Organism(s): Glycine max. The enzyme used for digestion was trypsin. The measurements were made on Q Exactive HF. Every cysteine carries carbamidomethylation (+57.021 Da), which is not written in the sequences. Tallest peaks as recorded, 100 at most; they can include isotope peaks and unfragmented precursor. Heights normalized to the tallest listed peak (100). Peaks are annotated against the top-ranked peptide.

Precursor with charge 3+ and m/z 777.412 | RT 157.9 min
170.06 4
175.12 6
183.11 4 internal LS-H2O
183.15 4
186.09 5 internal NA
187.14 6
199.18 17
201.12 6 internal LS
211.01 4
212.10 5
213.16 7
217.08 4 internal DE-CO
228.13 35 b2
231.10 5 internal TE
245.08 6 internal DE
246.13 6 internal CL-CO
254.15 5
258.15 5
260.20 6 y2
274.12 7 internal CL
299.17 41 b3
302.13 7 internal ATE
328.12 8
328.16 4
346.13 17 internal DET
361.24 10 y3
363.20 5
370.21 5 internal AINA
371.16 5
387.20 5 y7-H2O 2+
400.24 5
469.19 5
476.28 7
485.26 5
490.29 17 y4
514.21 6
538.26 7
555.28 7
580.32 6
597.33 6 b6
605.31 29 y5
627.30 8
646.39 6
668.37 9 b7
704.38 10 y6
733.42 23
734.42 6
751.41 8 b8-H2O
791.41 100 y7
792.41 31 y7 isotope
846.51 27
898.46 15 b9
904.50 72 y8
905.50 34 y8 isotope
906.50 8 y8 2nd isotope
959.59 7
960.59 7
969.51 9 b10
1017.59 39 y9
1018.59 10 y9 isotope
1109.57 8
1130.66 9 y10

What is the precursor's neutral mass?
Multiplying (m/z − 1.00728) by 3 gives a neutral mass of 2329.214 Da.

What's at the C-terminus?
Lysine (K)

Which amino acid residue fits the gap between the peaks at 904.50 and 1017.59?
Measured gap 113.09 versus residue mass 113.08: a match to leucine or isoleucine (L/I).

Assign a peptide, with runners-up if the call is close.
  INAINAATEAACLILSVDETIK [99%]
Likely also present: SASDIVLTEPGLSVIISAVLTSR (3+, m/z 776.77): 175.12 y1; 363.20 y3; 476.28 y4; 646.39 y6; 733.42 y7; 846.51 y8